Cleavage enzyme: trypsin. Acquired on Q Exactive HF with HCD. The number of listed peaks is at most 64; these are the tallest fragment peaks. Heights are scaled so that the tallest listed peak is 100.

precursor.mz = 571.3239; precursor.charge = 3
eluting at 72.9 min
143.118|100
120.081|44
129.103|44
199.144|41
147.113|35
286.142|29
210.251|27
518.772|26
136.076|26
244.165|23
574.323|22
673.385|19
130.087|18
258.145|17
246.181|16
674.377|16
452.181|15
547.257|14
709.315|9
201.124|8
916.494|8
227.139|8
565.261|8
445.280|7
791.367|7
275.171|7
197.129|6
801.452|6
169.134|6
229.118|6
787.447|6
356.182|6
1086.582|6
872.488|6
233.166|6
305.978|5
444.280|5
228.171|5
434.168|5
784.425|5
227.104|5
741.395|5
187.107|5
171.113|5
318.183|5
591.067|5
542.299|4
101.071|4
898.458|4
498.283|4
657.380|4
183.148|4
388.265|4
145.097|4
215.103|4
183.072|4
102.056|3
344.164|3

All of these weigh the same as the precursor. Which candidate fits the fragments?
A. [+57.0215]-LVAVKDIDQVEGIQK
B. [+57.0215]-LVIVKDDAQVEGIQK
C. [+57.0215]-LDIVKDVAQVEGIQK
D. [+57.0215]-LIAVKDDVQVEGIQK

Choice C, [+57.0215]-LDIVKDVAQVEGIQK.

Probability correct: 0.90
Fragment annotation:
| m/z | ion |
|---|---|
| 147.113 | y_1 |
| 275.171 | y_2 |
| 445.280 | y_4 |
| 574.323 | y_5 |
| 673.385 | y_6 |
| 801.452 | y_7 |
| 872.488 | y_8 |
| 1086.582 | y_10 |
| 657.380 | y_12²⁺ |
| 171.113 | b_1 |
| 286.142 | b_2 |
| 129.103 | y_1-H2O |
| 130.087 | y_1-NH3 |
| 784.425 | y_7-NH3 |
| 143.118 | a_1 |
| 258.145 | a_2 |
| 101.071 | imm. Q |
| 102.056 | imm. E |